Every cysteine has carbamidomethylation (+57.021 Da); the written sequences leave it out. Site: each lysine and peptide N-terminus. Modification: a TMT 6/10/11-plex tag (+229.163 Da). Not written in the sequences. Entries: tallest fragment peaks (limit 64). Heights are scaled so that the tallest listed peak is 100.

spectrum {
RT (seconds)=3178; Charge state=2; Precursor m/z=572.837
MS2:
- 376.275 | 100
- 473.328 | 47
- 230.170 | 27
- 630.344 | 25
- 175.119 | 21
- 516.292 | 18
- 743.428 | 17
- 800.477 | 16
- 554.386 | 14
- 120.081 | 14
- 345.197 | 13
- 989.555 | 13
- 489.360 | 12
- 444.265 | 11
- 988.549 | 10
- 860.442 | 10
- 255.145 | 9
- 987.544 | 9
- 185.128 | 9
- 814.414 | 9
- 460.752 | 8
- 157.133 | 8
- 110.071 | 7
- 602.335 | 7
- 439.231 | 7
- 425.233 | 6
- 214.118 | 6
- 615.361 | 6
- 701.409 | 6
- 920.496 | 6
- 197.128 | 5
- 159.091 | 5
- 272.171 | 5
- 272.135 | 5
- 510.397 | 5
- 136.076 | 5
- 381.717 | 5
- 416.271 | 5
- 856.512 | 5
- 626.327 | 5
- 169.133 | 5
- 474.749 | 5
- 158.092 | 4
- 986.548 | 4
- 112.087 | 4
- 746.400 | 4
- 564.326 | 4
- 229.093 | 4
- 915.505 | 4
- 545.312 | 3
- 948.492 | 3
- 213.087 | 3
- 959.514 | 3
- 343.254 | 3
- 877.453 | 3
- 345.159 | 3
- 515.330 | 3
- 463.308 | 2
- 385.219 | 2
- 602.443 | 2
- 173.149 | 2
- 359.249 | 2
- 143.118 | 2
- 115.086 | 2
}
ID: DVWILNR, very high, 99%
Intensity explained: 29%
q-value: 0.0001
Source protein: Aminopeptidase N (Anpep, P97449)
Species: Mus musculus
Order not fixed by the main ion series: none
Matched peaks:
175.119  y1 +R
515.330  y4 +ILN
701.409  y5 +W
800.477  y6 +V
345.197  b1 +D
444.265  b2 +V
630.344  b3 +W
743.428  b4 +I
856.512  b5 +L
158.092  y1-NH3
272.135  y2-NH3
385.219  y3-NH3
416.271  a2
564.326  precursor-NH3++
112.087  immonium R-NH3
159.091  immonium W
230.170  intact tag

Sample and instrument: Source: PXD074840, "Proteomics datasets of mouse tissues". The sample was prepared from Mus musculus. Sample conditions: strain: C57BL/6N; sex: male and female mixed in TMT set. Digest: trypsin. The fragmentation method was HCD, and the measurements were made on Orbitrap Exploris 240.